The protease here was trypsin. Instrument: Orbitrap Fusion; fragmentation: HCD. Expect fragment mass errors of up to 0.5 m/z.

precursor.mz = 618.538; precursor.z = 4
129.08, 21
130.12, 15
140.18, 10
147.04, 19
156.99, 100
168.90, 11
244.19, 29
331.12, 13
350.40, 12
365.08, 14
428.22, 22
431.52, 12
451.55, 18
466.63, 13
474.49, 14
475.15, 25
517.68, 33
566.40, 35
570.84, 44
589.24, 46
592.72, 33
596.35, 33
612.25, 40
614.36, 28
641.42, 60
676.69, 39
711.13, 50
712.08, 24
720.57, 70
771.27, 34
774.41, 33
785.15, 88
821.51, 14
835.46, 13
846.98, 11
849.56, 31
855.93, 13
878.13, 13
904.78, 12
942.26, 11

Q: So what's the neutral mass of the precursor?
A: 2470.123 Da, from (m/z − 1.00728) × 4.

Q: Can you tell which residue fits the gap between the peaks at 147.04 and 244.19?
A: The gap equals 97.15 and corresponds to proline (P), which has a residue mass of 97.05.

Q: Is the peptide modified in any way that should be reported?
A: None to report.

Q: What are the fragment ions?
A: 129.08: y_1-H2O, 147.04: y_1, 244.19: y_2, 331.12: y_3, 428.22: b_11^3, 475.15: y_5, 589.24: y_6, 614.36: prec-H2O^4, 641.42: b_11^2, 676.69: b_12^2 or y_20^3, 711.13: y_14^2, 720.57: b_13^2, 774.41: y_8, 785.15: b_14^2, 849.56: b_15^2, 878.13: b_16^2, 942.26: b_17^2

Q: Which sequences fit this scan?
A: TRWLHSGRGDDASEEGQNGSSPK - 0.99